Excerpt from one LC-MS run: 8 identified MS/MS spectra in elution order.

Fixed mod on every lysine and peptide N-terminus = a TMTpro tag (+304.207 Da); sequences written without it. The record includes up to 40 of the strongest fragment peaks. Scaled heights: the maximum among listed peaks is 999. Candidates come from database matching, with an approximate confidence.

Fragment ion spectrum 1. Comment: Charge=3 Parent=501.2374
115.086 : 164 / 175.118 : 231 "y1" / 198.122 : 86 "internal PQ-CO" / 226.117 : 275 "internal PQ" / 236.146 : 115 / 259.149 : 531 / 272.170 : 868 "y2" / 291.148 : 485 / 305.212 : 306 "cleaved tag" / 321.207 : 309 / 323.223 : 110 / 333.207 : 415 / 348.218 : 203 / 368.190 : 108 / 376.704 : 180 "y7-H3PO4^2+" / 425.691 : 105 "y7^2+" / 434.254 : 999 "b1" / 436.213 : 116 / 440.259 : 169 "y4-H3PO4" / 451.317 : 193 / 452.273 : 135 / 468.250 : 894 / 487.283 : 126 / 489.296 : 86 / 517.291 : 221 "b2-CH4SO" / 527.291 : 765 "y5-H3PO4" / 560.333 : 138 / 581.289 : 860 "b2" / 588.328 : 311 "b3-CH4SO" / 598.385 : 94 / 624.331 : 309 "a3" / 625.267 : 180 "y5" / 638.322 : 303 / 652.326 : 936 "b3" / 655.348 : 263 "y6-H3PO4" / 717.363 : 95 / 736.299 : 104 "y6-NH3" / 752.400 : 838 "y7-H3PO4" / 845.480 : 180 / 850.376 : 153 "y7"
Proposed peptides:
* EM(+15.99)APQSVS(+79.97)PR 98%
PTMs: oxidation on M2 and phosphorylation on S8
Calculated mass: 1500.6968 Da
Share of listed intensity explained: 63%
Cleavages seen: 6 of 9
Order not shown by the fragments: P4-Q5, S6-S8

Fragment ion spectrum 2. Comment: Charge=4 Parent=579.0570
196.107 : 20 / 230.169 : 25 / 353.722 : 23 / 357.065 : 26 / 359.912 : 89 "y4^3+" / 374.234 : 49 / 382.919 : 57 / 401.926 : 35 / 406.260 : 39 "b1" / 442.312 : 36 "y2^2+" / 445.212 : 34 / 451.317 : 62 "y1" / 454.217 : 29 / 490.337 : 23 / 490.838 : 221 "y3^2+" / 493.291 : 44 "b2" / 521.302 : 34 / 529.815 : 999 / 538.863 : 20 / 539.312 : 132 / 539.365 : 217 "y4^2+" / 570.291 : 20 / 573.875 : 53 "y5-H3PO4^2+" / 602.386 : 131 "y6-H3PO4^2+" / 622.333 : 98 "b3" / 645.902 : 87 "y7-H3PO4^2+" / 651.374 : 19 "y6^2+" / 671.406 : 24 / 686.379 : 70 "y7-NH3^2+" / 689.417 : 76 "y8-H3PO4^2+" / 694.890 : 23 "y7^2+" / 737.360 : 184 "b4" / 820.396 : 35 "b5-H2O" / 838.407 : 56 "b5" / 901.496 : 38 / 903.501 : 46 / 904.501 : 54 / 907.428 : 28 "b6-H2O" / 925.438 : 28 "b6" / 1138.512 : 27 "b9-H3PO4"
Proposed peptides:
* TSEDTSSGS(+79.97)PPKK 99%
PTMs: phosphorylation on S9
Calculated mass: 2312.2083 Da
Share of listed intensity explained: 49%
Cleavages seen: 11 of 12
Order not shown by the fragments: G8-S9

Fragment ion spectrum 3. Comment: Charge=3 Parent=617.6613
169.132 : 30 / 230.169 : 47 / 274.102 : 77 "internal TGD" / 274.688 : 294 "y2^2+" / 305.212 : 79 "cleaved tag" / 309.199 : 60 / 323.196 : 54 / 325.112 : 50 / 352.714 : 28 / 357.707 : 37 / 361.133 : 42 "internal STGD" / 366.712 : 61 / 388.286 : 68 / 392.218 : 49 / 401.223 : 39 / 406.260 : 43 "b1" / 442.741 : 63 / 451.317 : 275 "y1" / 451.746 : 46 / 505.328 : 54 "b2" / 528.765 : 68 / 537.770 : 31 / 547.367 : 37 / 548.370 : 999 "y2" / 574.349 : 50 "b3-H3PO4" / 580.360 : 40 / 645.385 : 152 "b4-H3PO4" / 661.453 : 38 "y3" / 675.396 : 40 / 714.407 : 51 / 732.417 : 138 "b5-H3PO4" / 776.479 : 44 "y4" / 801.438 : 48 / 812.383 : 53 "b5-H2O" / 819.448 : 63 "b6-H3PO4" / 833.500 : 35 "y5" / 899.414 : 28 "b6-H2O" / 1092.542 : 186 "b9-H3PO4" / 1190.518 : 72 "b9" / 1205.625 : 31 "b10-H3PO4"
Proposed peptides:
* TVS(+79.97)ASSTGDLPK 98%
PTMs: phosphorylation on S3
Calculated mass: 1849.9684 Da
Share of listed intensity explained: 74%
Cleavages seen: 7 of 11
Order not shown by the fragments: S3-T7

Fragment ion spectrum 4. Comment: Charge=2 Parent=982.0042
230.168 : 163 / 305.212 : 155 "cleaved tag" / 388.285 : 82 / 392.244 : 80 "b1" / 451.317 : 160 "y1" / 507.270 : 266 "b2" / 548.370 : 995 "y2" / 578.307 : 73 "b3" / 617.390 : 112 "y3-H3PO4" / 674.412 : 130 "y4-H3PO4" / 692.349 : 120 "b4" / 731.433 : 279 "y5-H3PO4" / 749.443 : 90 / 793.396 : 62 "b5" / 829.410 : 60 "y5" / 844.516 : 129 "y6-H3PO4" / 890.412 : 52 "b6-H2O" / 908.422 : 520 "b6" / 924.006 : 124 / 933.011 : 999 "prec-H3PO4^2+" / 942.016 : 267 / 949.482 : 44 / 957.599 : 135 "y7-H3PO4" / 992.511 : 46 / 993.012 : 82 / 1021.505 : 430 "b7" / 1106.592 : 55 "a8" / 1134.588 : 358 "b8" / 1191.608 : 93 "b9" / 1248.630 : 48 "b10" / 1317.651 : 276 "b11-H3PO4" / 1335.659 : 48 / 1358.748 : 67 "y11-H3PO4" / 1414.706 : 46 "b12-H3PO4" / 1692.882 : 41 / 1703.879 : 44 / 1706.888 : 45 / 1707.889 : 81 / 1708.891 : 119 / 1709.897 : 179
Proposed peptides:
* SDANTDLIGGS(+79.97)PK 99%
PTMs: phosphorylation on S11
Calculated mass: 1961.9956 Da
Share of listed intensity explained: 80%
Cleavages seen: 12 of 12
Order not shown by the fragments: none

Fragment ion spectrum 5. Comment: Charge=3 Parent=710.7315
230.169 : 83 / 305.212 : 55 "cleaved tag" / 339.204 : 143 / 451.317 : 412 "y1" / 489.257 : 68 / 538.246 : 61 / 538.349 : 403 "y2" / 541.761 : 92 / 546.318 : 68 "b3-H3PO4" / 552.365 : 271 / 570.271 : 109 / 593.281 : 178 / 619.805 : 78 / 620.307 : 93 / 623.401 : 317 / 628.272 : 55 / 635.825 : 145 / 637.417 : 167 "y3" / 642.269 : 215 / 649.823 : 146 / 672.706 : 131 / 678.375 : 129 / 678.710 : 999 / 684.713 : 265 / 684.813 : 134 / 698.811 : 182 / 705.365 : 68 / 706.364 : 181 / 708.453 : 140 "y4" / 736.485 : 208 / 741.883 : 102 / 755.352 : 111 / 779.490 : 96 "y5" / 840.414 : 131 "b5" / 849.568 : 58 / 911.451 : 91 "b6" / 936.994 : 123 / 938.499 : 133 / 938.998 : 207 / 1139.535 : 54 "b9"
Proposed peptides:
* ATS(+79.97)PVANGGVLAAVSK 90%
* AT(+79.97)SPVANGGVLAAVSK 10%
Too few site-determining ions to place the modification firmly.
PTMs: phosphorylation on S3
Calculated mass: 2129.1743 Da
Share of listed intensity explained: 24%
Cleavages seen: 8 of 15
Order not shown by the fragments: A1-V5, N7-G9, V10-L11

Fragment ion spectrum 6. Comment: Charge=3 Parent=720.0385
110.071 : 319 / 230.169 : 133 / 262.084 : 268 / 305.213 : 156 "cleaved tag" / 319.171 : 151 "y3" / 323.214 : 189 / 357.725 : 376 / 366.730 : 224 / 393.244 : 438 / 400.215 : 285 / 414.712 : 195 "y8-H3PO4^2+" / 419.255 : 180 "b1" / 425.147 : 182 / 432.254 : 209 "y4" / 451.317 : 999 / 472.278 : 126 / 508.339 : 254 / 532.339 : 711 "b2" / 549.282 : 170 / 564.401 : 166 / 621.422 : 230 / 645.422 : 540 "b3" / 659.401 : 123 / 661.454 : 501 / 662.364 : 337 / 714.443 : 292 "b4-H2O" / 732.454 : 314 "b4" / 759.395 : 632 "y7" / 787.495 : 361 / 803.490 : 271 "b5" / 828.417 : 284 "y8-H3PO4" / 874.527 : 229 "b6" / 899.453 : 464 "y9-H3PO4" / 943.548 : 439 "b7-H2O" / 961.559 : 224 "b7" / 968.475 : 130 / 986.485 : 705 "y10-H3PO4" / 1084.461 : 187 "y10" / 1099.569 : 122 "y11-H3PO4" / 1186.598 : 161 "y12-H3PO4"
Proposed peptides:
* NIISAASLSAS(+79.97)PTELGSR 99%
PTMs: phosphorylation on S11
Calculated mass: 2157.1003 Da
Share of listed intensity explained: 53%
Cleavages seen: 11 of 17
Order not shown by the fragments: S9-S11, P12-E14, G16-R18

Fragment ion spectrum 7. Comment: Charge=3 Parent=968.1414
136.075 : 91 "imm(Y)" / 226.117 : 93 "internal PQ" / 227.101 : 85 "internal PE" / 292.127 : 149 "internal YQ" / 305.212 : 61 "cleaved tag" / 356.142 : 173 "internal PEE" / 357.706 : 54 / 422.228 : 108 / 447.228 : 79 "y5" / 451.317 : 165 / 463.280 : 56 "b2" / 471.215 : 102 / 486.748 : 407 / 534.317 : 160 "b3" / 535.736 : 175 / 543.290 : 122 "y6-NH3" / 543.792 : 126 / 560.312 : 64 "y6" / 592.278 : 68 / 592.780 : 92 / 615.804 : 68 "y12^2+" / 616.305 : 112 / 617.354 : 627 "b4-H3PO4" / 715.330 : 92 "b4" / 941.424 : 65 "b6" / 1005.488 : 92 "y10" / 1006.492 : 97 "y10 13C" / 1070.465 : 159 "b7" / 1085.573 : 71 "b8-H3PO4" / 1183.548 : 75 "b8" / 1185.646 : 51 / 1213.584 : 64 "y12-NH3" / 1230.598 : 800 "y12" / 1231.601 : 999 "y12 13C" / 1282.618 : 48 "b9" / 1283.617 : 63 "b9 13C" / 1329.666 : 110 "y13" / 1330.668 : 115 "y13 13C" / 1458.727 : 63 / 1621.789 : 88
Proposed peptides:
* SAAT(+79.97)PEELVYQVPQSTQELSGAGR 99%
PTMs: phosphorylation on T4
Calculated mass: 2901.4082 Da
Share of listed intensity explained: 74%
Cleavages seen: 12 of 23
Order not shown by the fragments: S1-A2, P5-E6, Y10-Q11, P13-Q14, S15-E18, S20-R24

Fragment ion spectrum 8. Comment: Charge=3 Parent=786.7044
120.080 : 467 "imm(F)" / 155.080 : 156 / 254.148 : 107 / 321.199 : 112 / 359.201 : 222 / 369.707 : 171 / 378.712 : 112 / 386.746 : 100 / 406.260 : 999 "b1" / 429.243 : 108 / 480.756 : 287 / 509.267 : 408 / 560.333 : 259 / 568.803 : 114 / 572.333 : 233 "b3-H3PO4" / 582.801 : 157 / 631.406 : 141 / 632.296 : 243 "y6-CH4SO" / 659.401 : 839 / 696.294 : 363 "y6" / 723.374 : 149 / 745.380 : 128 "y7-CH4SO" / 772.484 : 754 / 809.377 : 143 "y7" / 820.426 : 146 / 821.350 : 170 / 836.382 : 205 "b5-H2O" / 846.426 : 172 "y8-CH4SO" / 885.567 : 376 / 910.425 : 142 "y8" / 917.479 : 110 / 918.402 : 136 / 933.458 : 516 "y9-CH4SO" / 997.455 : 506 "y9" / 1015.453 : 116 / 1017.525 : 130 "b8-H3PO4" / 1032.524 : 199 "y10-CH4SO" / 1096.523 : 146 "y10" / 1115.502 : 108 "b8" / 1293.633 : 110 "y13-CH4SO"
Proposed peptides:
* TPS(+79.97)PSFGGFVSTLSEASM(+15.99)R 90%
PTMs: phosphorylation on S3 and oxidation on M18
Calculated mass: 2357.0935 Da
Share of listed intensity explained: 48%
Cleavages seen: 7 of 18
Order not shown by the fragments: P2-G8, S14-R19

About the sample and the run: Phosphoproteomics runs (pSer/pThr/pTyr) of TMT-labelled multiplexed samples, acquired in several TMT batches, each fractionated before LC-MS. Experimental condition: fraction: 5. For digestion, trypsin was used. The peptide ions were fragmented by HCD.